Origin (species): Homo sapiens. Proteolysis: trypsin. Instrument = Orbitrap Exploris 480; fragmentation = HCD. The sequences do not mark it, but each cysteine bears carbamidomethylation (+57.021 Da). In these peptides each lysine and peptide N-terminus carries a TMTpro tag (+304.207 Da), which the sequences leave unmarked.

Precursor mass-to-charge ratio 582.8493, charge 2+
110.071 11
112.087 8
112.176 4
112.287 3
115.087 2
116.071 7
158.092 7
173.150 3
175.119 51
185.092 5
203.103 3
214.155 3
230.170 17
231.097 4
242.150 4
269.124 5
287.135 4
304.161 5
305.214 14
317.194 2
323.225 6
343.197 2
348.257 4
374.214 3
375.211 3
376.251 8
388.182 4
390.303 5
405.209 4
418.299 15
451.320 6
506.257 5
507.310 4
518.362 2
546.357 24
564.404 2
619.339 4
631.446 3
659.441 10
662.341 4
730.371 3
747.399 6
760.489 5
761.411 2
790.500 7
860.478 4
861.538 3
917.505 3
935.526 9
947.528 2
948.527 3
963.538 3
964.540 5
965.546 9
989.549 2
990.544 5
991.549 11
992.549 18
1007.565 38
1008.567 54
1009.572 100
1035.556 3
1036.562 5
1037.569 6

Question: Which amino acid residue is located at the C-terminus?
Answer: R, arginine.

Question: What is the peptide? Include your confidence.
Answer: LQLTTER (near certain, 99%)

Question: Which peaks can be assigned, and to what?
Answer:
175.12	y1
304.16	y2
405.21	y3
506.26	y4
619.34	y5
747.40	y6
418.30	b1
546.36	b2
659.44	b3
760.49	b4
861.54	b5
158.09	y1-NH3
287.14	y2-NH3
388.18	y3-NH3
730.37	y6-NH3
390.30	a1
518.36	a2
631.45	a3
343.20	int(QLT)
112.09	imm(R-NH3)
305.21	tag ion

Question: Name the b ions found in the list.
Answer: b1, b2, b3, b4 and b5.

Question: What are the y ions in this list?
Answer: y1, y2, y3, y4, y5 and y6.

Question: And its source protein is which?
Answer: Cullin-5 (CUL5, Q93034), residues 692 to 698.